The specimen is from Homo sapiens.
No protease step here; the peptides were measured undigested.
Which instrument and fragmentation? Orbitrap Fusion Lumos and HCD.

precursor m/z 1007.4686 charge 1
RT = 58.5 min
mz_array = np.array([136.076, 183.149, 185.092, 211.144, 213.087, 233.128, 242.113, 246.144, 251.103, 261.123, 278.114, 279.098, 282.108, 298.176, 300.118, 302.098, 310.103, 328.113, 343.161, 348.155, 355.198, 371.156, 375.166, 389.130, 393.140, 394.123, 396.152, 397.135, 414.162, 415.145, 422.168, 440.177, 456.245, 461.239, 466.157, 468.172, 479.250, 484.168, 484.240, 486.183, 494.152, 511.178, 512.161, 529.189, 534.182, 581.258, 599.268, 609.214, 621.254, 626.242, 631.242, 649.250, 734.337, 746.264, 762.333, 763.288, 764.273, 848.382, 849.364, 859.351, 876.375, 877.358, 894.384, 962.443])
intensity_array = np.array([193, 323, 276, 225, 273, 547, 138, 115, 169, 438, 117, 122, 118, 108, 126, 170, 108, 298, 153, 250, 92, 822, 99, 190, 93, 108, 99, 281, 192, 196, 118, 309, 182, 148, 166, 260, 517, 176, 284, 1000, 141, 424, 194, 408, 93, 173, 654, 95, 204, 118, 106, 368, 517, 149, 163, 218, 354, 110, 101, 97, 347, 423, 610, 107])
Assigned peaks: 246.144: y2 +NL, 894.384: y8, 211.144: b2 +LP, 298.176: b3 +S, 355.198: b4 +G, 484.240: b5 +E, 599.268: b6 +D, 762.333: b7 +Y, 876.375: b8 +N, 877.358: y8-NH3, 581.258: b6-H2O, 859.351: b8-NH3, 183.149: a2, 456.245: a5, 734.337: a7, 848.382: a8, 242.113: int(PSG), 302.098: int(GED), 371.156: int(PSGE), 389.130: int(SGED), 393.140: int(DYN), 486.183: int(PSGED), 649.250: int(PSGEDY), 136.076: Imm-Y
Best hit: LPSGEDYNL
Match confidence: secure, 99%
PTMs: none | Calculated monoisotopic mass: 1006.4607 Da | Error: +0.6 ppm | Intensity explained: 47% | Cleavages seen: 8 of 8 | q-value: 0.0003 | Protein match: Protein SGT1 homolog (SUGT1, Q9Y2Z0) | Location: 212-220 | Protein's organism: Homo sapiens | Neutral mass: 1006.461 Da
Likely co-fragmented peptide: DPDSNPYSL (1+), giving 213.087: b2, 328.113: b3, 415.145: b4, 479.250: y4, 529.189: b5, 626.242: b6